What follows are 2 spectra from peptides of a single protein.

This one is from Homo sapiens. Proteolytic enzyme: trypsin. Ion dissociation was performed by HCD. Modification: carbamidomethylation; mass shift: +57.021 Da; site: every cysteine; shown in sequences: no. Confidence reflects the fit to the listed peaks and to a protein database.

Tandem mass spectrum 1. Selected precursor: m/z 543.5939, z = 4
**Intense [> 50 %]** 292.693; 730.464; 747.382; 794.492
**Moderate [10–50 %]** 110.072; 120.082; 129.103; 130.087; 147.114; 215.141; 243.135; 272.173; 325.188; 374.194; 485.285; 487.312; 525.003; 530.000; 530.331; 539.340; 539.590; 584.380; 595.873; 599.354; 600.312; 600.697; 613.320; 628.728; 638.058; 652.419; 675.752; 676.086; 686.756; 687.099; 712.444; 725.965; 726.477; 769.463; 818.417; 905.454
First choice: IVRTEIGVLLRLSHPNIIK, 99%
Fragment annotation: {"794.492": "b14^2", "292.693": "y5^2", "730.464": "y13^2", "599.354": "b5", "584.380": "y5", "652.419": "y11^2", "638.058": "b17^3", "676.086": "b18^3 isotope", "769.463": "b7", "725.965": "b13^2", "539.340": "y9^2", "147.114": "y1", "487.312": "y13^3", "129.103": "y1-H2O", "675.752": "b18^3", "530.331": "y9-H2O^2", "595.873": "y10^2", "686.756": "y18^3", "130.087": "y1-NH3", "243.135": "internal-EI", "215.141": "internal-EI-CO", "530.000": "b14^3", "712.444": "b6", "525.003": "y14^3", "325.188": "internal-PNI", "110.072": "imm H"}

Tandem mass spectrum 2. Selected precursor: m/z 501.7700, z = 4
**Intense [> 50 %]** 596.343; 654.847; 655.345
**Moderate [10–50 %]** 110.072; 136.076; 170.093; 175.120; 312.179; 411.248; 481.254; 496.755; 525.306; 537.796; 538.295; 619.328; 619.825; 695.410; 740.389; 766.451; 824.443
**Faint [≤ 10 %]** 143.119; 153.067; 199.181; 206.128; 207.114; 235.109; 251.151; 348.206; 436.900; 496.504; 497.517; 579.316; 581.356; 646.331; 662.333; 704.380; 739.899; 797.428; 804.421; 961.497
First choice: [Acetyl]-QILEAVAYLHENGIVHR, 90%
Fragment annotation: {"655.345": "b11^2", "654.847": "y11^2", "411.248": "y3", "619.825": "y10^2 isotope", "619.328": "y10^2", "481.254": "y8^2", "538.295": "y9^2 isotope", "312.179": "y2", "537.796": "y9^2", "136.076": "imm Y", "175.120": "y1", "824.443": "y7", "110.072": "imm H", "581.356": "y5", "704.380": "y12^2", "206.128": "y3^2", "436.900": "y11^3", "497.517": "prec-NH3^4", "235.109": "internal-AY", "579.316": "b5-H2O", "797.428": "b14^2", "739.899": "y13^2", "207.114": "internal-AY-CO", "251.151": "internal-LH", "961.497": "y8", "348.206": "y6^2", "804.421": "y14^2"}

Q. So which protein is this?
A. Calcium/calmodulin-dependent protein kinase type IV (CAMK4, Q16566).

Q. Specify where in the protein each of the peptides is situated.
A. IVRTEIGVLLRLSHPNIIK (85-103), QILEAVAYLHENGIVHR (147-163).

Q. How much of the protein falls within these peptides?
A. The coverage comes to 36 of 473 residues, or 8%.